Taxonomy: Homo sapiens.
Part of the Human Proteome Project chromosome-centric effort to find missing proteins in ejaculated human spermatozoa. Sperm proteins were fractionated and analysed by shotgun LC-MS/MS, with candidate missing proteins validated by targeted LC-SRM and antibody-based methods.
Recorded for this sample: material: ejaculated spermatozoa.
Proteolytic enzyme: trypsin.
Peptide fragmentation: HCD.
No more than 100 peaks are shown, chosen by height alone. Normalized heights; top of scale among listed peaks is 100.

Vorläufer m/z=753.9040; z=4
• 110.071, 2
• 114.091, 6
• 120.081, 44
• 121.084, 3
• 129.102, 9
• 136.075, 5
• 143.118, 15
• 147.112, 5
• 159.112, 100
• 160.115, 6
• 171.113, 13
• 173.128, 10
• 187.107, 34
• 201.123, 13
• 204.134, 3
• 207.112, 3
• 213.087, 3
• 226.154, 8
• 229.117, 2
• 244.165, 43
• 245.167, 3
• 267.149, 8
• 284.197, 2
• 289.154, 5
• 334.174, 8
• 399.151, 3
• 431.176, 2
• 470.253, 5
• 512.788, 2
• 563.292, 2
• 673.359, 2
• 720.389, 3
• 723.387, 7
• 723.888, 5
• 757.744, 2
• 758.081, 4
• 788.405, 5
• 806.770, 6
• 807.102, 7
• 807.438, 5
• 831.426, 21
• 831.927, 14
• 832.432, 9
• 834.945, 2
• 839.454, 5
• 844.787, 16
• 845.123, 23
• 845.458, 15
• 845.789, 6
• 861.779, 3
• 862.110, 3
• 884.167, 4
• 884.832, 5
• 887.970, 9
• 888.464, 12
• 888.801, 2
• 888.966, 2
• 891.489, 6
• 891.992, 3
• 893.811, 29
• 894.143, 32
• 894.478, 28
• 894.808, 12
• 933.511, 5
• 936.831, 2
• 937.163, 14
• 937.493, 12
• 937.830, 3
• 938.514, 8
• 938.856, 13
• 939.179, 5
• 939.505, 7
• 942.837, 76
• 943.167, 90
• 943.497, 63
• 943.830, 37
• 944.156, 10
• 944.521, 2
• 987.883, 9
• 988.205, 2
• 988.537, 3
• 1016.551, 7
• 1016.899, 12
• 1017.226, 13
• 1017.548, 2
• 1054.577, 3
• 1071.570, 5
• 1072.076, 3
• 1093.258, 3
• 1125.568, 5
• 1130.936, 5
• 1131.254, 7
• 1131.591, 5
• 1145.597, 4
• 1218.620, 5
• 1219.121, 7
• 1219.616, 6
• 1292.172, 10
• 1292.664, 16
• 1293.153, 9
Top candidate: SVFFNFIRNLLSETIFKRDQSPEPK [99%]
Mods: none
Formula: C139H214N36O39
Mass error: +0.0 ppm
Intensity explained: 73%
Bonds covered: 14 of 24
Protein: A-kinase anchor protein 3 (AKAP3, O75969)
Protein's organism: Homo sapiens
Precursor neutral mass: 3011.587 Da
Stretches of unproven order: S1-V2, I7-N9, S12-E13, F16-S21, P22-E23
Peak identities:
159.11 a(2)
943.17 y(23) 3+ iso1
942.84 y(23) 3+
943.50 y(23) 3+ iso2
120.08 imm F
244.17 y(2)
943.83 y(23) 3+ iso3
187.11 b(2)
894.14 y(22) 3+ iso1
893.81 y(22) 3+
894.48 y(22) 3+ iso2
845.12 y(21) 3+ iso1
831.43 y(14) 2+
844.79 y(21) 3+
845.46 y(21) 3+ iso2
831.93 y(14) 2+ iso1
201.12 int LS
894.81 y(22) 3+ iso3
888.46 y(15) 2+ iso1
173.13 int LS-CO
887.97 y(15) 2+
832.43 y(14) 2+ iso2
129.10 y(1)-H2O
226.15 y(2)-H2O
334.17 b(3)
807.10 y(20) 3+ iso1
723.39 y(12) 2+
160.12 a(2) iso1
806.77 y(20) 3+
891.49 b(15) 2+
845.79 y(21) 3+ iso3
147.11 y(1)
470.25 y(4)
723.89 y(12) 2+ iso1
807.44 y(20) 3+ iso2
1125.57 b(9)
758.08 y(19) 3+ iso1
121.08 imm F iso1
245.17 y(2) iso1
891.99 b(15) 2+ iso1
944.52 y(16) 2+
888.97 y(15) 2+ iso2
757.74 y(19) 3+
563.29 b(9) 2+
834.95 b(14) 2+